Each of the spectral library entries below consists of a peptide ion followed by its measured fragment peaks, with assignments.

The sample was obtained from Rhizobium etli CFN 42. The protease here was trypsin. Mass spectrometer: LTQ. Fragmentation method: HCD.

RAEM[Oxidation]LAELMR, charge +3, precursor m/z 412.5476
110.072 17
120.081 17
129.111 100 a1
143.119 9
155.082 44
158.093 10 y1-NH3
159.077 18
175.120 66 y1
178.262 25
183.114 11
185.166 9
186.088 16
187.072 15
192.143 12
199.182 26
210.125 22 y3++
217.134 8
219.150 8
226.156 8
245.170 8
254.151 47
255.147 8
271.177 15
272.172 12
297.194 9
299.173 21
300.157 9 b5-H2O++
302.200 15
322.189 8
325.187 9
325.224 11
327.703 7
351.147 10
357.190 21 b3
363.221 38
369.201 14
385.257 8
391.195 24
391.236 8
419.242 56 y3
440.238 7
452.261 8
472.290 49
482.273 10
488.231 16
499.301 53
504.222 9 b4
504.283 25
539.309 10
548.289 11 y4
560.248 8
568.800 12
570.339 46
571.362 38
578.354 8
601.318 10 y5-H2O
607.310 12
610.341 11
669.407 23
677.406 15
682.393 22
708.356 19
725.436 24
726.429 75
Reliability: very likely

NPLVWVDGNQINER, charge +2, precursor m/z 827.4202
115.087 4
129.111 22
169.098 4
175.120 13 y1
178.258 9
178.267 20
183.150 4 internal PL-CO
184.109 4 a2
195.078 4 b2-NH3
198.124 4
211.145 6 internal PL
212.104 25 b2
226.120 26
266.151 3
285.165 15
297.194 5 a3
303.178 4
307.178 11 b3-H2O
308.162 17 b3-NH3
310.215 7 internal PLV
316.152 8
325.189 56 b3
327.170 3
355.163 32
379.235 4
396.263 5 a4
407.231 9 b4-NH3
412.184 8
418.208 4 y3
424.258 20 b4
447.233 33
513.232 4
541.228 21
546.302 13
593.311 4 b5-NH3
610.337 4 b5
617.340 31
639.317 7
654.314 9
667.841 4
676.849 7
685.360 27
716.408 29
753.380 4
756.426 7
756.926 9
825.380 5
829.493 19
830.417 34 y7
914.519 4
928.420 3 y8-NH3
945.443 36 y8
958.537 7
1015.558 38
1044.512 38 y9
1126.595 4
1144.601 27
1213.570 6 y10-NH3
1230.592 100 y10
1262.636 4
1272.657 4
1329.661 32 y11
1369.710 19
1442.760 4
Reliability: near certain

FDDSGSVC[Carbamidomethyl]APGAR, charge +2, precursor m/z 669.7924
110.072 2
120.081 60 F immonium
129.111 11
175.120 18 y1
178.257 8
178.267 21
203.067 6 internal DS
214.120 12
217.098 12
231.062 4 internal DD
235.109 26 a2
242.077 2
245.206 4
254.151 13
263.104 35 b2
272.161 4
299.208 5
303.179 3 y3
313.151 3
327.203 8
329.110 6
347.121 5 internal DSGS
357.105 5
378.132 23 b3
383.205 11 y4-NH3
400.232 65 y4
428.180 3
444.136 2
444.295 7
447.153 4 b4-H2O
457.255 3
465.163 5 b4
471.269 32 y5
504.172 2 b5-H2O
522.186 2 b5
529.742 2 y11-H2O++
564.269 5
591.207 5 b6-H2O
631.301 100 y6
638.346 9
679.400 4
686.325 6
730.369 49 y7
740.408 15
785.393 6
811.444 2
817.401 40 y8
856.420 5 y9-H2O
861.408 5
874.423 64 y9
898.475 2
913.452 30
943.440 2 y10-H2O
961.456 49 y10
995.532 32
1012.520 14
1042.580 5
1065.512 5
1066.563 2
1076.482 48 y11
1127.524 3
1173.498 2 y12-H2O
1191.509 22 y12
1201.491 6
Reliability: near certain

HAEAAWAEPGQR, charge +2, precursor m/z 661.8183
110.072 46 H immonium
123.835 3
129.111 2
138.067 2
164.083 2
175.120 11 y1
178.265 14
181.073 9
181.109 23 a2
209.068 14
209.104 88 b2
268.105 2
270.183 2
272.125 3 internal AEA
278.090 3
296.100 10
320.137 26 b3-H2O
338.148 21 b3
338.182 3
381.191 3 a4
409.185 19 b4
425.125 4
440.227 12 y4-NH3
443.137 4
452.227 6 a5
457.254 53 y4
462.212 2 b5-H2O
480.223 24 b5
511.309 2
540.778 3
563.188 3
581.197 5
586.297 9 y5
596.319 3
597.322 20
621.293 12
627.187 4
630.298 14
638.309 6 a6
644.297 2
645.197 10
652.813 18 parent-H2O++
653.302 17 parent-NH3++
657.335 29 y6
666.302 12 b6
678.392 2
679.400 45
737.340 8 b7
794.428 5
814.446 2
843.414 43 y7
866.383 17 b8
881.460 12
914.452 37 y8
943.486 3
964.498 8
985.490 48 y9
1028.495 5
1051.528 11
1096.523 6 y10-H2O
1114.532 100 y10
1148.527 5 b11
1185.570 57 y11
1195.554 2
Reliability: near certain